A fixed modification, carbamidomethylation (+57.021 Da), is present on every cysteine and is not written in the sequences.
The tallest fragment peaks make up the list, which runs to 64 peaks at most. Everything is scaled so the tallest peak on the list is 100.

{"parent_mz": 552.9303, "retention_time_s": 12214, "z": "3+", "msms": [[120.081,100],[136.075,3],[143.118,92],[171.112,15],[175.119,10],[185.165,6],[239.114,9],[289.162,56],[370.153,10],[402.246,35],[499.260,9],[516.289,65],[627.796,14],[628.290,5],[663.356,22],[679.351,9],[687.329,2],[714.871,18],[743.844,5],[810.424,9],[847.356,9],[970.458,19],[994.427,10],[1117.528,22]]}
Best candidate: GLMTHFCFFNLGGR
Reliability: almost certain
PTMs: only the fixed ones
Chemical formula: C75H109N21O18S2
Monoisotopic mass: 1655.7701 Da
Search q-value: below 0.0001
Peak assignments: 175.119 y(1) | 289.162 y(3) | 402.246 y(4) | 516.289 y(5) | 663.356 y(6) | 810.424 y(7) | 970.458 y(8) | 1117.528 y(9) | 627.796 y(10)++ | 743.844 y(12)++ | 171.112 b(2) | 687.329 b(6) | 847.356 b(7) | 994.427 b(8) | 499.260 y(5)-NH3 | 143.118 a(2) | 239.114 internal TH | 370.153 internal MTH | 120.081 Imm-F

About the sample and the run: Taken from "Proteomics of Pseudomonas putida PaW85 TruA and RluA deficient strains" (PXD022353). The analysed material came from Pseudomonas putida KT2440. Conditions of this sample: strain: PaW85 (KT2440 isogenic); material: whole cells; genotype: truA deletion; medium: M9 glucose + casamino acids; time: mid-log phase. The enzyme used for digestion was trypsin. Spectra from LTQ Orbitrap XL.